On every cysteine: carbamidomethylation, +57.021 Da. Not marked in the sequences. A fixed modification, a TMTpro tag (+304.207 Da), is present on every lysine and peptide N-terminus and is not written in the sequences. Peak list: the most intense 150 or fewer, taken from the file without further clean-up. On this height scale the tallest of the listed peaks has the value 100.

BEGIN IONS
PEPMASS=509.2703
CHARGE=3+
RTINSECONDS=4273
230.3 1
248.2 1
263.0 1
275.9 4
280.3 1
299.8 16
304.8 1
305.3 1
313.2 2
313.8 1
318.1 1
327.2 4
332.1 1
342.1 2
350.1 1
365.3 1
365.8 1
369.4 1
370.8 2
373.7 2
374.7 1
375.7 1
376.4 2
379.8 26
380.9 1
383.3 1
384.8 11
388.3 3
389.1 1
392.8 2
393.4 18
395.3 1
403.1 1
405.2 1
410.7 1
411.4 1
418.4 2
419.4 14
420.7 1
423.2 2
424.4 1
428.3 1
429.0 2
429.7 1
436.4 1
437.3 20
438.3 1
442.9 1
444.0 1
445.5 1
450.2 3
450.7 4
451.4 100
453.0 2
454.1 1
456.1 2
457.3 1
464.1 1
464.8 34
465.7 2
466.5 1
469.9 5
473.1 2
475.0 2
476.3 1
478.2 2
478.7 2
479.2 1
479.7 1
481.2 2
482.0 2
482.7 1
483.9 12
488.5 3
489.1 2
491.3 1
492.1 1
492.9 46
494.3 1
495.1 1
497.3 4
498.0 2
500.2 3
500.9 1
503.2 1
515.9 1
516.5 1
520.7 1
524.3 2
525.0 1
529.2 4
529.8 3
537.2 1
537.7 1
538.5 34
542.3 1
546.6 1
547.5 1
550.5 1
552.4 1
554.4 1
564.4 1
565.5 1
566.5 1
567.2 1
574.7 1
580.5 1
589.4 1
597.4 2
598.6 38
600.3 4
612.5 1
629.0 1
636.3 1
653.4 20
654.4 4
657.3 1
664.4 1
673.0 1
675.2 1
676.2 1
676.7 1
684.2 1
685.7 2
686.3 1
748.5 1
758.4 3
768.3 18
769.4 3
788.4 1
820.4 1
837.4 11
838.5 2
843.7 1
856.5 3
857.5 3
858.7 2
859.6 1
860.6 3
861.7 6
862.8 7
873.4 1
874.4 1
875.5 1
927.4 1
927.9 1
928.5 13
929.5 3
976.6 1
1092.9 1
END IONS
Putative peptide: NSFDCFK 98%
Formula: C56[13C]14H106N12[15N]4O19S
Precursor neutral mass: 1524.789 Da
Fragment assignments:
451.4 y1
598.6 y2
538.5 b6(2+)
464.8 b5(2+)
379.8 y3(2+)
653.4 b3
437.3 y4(2+)
768.3 b4
299.8 y2(2+)
419.4 b1
928.5 b5
384.8 b4(2+)
654.4 b3 M+1
758.4 y3
929.5 b5 M+1
769.4 b4 M+1

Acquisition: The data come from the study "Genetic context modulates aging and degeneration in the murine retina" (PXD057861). Organism: Mus musculus. Conditions of this sample: material: retina; mixed conditions: nine mouse strains at 4, 12 and 18 months, both sexes, plus pooled carrier channel. The protein sample was treated with trypsin for digestion. Tandem mass spectra were obtained on Orbitrap Eclipse by means of CID fragmentation. Low-resolution MS/MS; allow 0.5 m/z on fragment masses.